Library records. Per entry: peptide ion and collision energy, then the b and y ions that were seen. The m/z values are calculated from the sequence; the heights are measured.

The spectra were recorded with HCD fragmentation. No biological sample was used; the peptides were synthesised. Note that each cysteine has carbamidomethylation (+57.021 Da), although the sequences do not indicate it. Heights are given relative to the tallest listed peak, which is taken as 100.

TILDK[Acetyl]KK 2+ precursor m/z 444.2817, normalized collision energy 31
m/z:147.11; intensity:2; id:y1
m/z:215.14; intensity:21; id:b2
m/z:275.21; intensity:7; id:y2
m/z:337.22; intensity:11; id:y5(2+)
m/z:393.76; intensity:7; id:y6(2+)
m/z:445.31; intensity:20; id:y3
m/z:560.34; intensity:22; id:y4
m/z:673.42; intensity:100; id:y5
m/z:786.51; intensity:3; id:y6

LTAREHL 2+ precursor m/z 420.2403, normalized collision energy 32
m/z:132.10; intensity:7; id:y1
m/z:215.14; intensity:6; id:b2
m/z:269.16; intensity:9; id:y2
m/z:313.17; intensity:2; id:y5(2+)
m/z:354.69; intensity:13; id:b6(2+)
m/z:363.70; intensity:29; id:y6(2+)
m/z:398.20; intensity:2; id:y3
m/z:442.28; intensity:4; id:b4
m/z:554.30; intensity:5; id:y4
m/z:571.32; intensity:13; id:b5
m/z:625.34; intensity:54; id:y5
m/z:708.38; intensity:25; id:b6
m/z:726.39; intensity:100; id:y6

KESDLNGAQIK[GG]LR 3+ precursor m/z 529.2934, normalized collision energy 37
m/z:175.12; intensity:36; id:y1
m/z:258.14; intensity:8; id:b2
m/z:287.15; intensity:2; id:b5(2+)
m/z:288.20; intensity:37; id:y2
m/z:322.22; intensity:4; id:y4(2+)
m/z:344.17; intensity:7; id:b6(2+)
m/z:345.18; intensity:6; id:b3
m/z:372.68; intensity:10; id:b7(2+)
m/z:460.20; intensity:36; id:b4
m/z:530.34; intensity:93; id:y3
m/z:573.29; intensity:36; id:b5
m/z:643.42; intensity:100; id:y4
m/z:687.33; intensity:6; id:b6
m/z:744.35; intensity:30; id:b7
m/z:771.48; intensity:76; id:y5
m/z:815.39; intensity:14; id:b8
m/z:842.52; intensity:9; id:y6
m/z:899.54; intensity:13; id:y7
m/z:943.45; intensity:7; id:b9
m/z:1013.59; intensity:4; id:y8
m/z:1056.53; intensity:1; id:b10

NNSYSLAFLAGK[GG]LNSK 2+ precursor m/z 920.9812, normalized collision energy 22
m/z:147.11; intensity:8; id:y1
m/z:229.09; intensity:21; id:b2
m/z:234.14; intensity:13; id:y2
m/z:316.13; intensity:18; id:b3
m/z:348.19; intensity:25; id:y3
m/z:461.27; intensity:41; id:y4
m/z:479.19; intensity:13; id:b4
m/z:566.22; intensity:9; id:b5
m/z:679.30; intensity:18; id:b6
m/z:703.41; intensity:17; id:y5
m/z:750.34; intensity:25; id:b7
m/z:760.43; intensity:95; id:y6
m/z:763.42; intensity:10; id:y13(2+)
m/z:806.94; intensity:29; id:y14(2+)
m/z:831.47; intensity:100; id:y7
m/z:863.96; intensity:40; id:y15(2+)
m/z:897.41; intensity:23; id:b8
m/z:944.55; intensity:70; id:y8
m/z:1010.49; intensity:26; id:b9
m/z:1081.53; intensity:29; id:b10
m/z:1091.62; intensity:88; id:y9
m/z:1162.66; intensity:84; id:y10
m/z:1275.74; intensity:26; id:y11
m/z:1362.77; intensity:50; id:y12
m/z:1380.69; intensity:16; id:b12
m/z:1493.77; intensity:11; id:b13

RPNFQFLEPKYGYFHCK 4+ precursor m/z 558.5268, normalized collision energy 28
m/z:147.11; intensity:12; id:y1
m/z:254.16; intensity:15; id:b2
m/z:258.14; intensity:4; id:b4(2+)
m/z:296.14; intensity:2; id:y4(2+)
m/z:307.14; intensity:11; id:y2
m/z:322.17; intensity:13; id:b5(2+)
m/z:368.20; intensity:27; id:b3
m/z:377.67; intensity:3; id:y5(2+)
m/z:395.70; intensity:14; id:b6(2+)
m/z:400.53; intensity:14; id:y9(3+)
m/z:444.20; intensity:11; id:y3
m/z:452.25; intensity:3; id:b7(2+)
m/z:481.24; intensity:4; id:y11(3+)
m/z:515.27; intensity:30; id:b4
m/z:530.26; intensity:6; id:y12(3+)
m/z:551.76; intensity:10; id:y8(2+)
m/z:591.27; intensity:11; id:y4
m/z:600.29; intensity:100; id:y9(2+)
m/z:643.33; intensity:57; id:b5
m/z:664.81; intensity:19; id:y10(2+)
m/z:721.35; intensity:45; id:y11(2+)
m/z:790.40; intensity:30; id:b6
m/z:794.88; intensity:60; id:y12(2+)
m/z:811.36; intensity:7; id:y6
m/z:858.91; intensity:3; id:y13(2+)
m/z:903.48; intensity:8; id:b7
m/z:974.42; intensity:14; id:y7
m/z:1032.53; intensity:7; id:b8
m/z:1199.57; intensity:11; id:y9

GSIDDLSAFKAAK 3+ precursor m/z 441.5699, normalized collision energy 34
m/z:145.06; intensity:23; id:b2
m/z:147.11; intensity:26; id:y1
m/z:218.15; intensity:11; id:y2
m/z:282.68; intensity:3; id:y5(2+)
m/z:289.19; intensity:23; id:y3
m/z:318.20; intensity:4; id:y6(2+)
m/z:361.71; intensity:16; id:y7(2+)
m/z:417.28; intensity:19; id:y4
m/z:418.26; intensity:34; id:y8(2+)
m/z:475.77; intensity:18; id:y9(2+)
m/z:533.28; intensity:55; id:y10(2+)
m/z:564.35; intensity:29; id:y5
m/z:589.82; intensity:6; id:y11(2+)
m/z:635.39; intensity:39; id:y6
m/z:722.42; intensity:100; id:y7
m/z:835.50; intensity:15; id:y8
m/z:950.53; intensity:9; id:y9
m/z:1065.56; intensity:11; id:y10

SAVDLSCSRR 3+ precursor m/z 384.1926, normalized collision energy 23
m/z:159.08; intensity:15; id:b2
m/z:175.12; intensity:2; id:y1
m/z:258.14; intensity:1; id:b3
m/z:333.16; intensity:4; id:y5(2+)
m/z:389.70; intensity:27; id:y6(2+)
m/z:447.22; intensity:54; id:y7(2+)
m/z:496.75; intensity:100; id:y8(2+)
m/z:532.27; intensity:14; id:y9(2+)

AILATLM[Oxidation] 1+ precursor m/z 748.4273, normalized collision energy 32
m/z:166.05; intensity:100; id:y1
m/z:185.13; intensity:65; id:b2
m/z:279.14; intensity:67; id:y2
m/z:298.21; intensity:77; id:b3
m/z:369.25; intensity:22; id:b4
m/z:380.18; intensity:30; id:y3
m/z:451.22; intensity:19; id:y4
m/z:470.30; intensity:27; id:b5
m/z:564.31; intensity:11; id:y5